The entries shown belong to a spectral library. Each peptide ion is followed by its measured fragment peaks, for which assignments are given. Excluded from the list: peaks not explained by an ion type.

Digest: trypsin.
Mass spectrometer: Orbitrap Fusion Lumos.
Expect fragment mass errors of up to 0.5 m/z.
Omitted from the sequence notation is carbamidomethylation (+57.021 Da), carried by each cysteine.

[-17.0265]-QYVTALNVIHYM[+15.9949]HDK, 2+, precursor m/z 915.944
110.2 | 13.7 <imm. H>
129.2 | 14.3 <y1-H2O+>
147.2 | 17.0 <y1+>
262.1 | 18.8 <y2+>
346.3 | 13.0 <a3+>
374.2 | 32.9 <b3+>
399.2 | 28.8 <y3+>
457.2 | 100.0 <b4-H2O+>
475.3 | 53.9 <b4+>
528.3 | 91.1 <b5-H2O+>
529.5 | 12.9 <b5-H2O+ isotope>
546.3 | 55.7 <y4+ or b5+>
709.3 | 18.8 <y5+>
729.4 | 11.6 <y12++>
846.4 | 37.8 <y6+>
872.4 | 22.4 <b8+>
907.2 | 23.0 <parent-H2O++>
959.5 | 25.3 <y7+>
1172.5 | 15.5 <y9+>
Match confidence: high

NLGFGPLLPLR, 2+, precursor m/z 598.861
120.2 | 8.5 <imm. F>
175.3 | 5.0 <y1+>
200.3 | 86.3 <a2+>
211.3 | 7.2 <b2-NH3+>
228.2 | 57.0 <b2+>
268.2 | 6.4 <b3-NH3+>
285.3 | 28.2 <b3+>
354.9 | 10.5 <y6++>
368.4 | 5.7 <y3-NH3+>
383.4 | 3.3 <y7++>
385.4 | 31.1 <y3+>
404.3 | 3.9 <a4+>
472.3 | 3.2 <b5-NH3+>
498.5 | 9.6 <y4+>
590.0 | 5.1 <parent-H2O++>
611.5 | 3.8 <y5+>
708.6 | 38.5 <y6+>
765.6 | 71.2 <y7+>
766.5 | 6.5 <y7+ isotope>
912.6 | 26.6 <y8+>
913.6 | 3.1 <y8+ isotope>
969.6 | 100.0 <y9+>
970.6 | 10.3 <y9+ isotope>
Match confidence: high

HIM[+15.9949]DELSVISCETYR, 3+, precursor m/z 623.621
136.1 | 11.6 <imm. Y>
175.3 | 13.2 <y1+>
338.3 | 7.1 <y2+>
412.8 | 21.1 <b7-H2O++>
439.3 | 13.3 <y3+>
513.3 | 9.8 <b4+>
568.3 | 17.9 <y4+>
571.6 | 8.1 <b10++>
614.5 | 7.7 <y10++>
642.3 | 22.9 <b5+>
728.4 | 29.8 <y5+>
755.4 | 16.3 <b6+>
815.4 | 100.0 <y6+>
816.4 | 11.7 <y6+ isotope>
824.3 | 48.9 <b7-H2O+>
825.4 | 9.7 <b7-H2O+ isotope>
842.4 | 21.8 <b7+>
923.5 | 21.1 <b8-H2O+>
928.4 | 42.0 <y7+>
941.5 | 24.9 <b8+>
Match confidence: high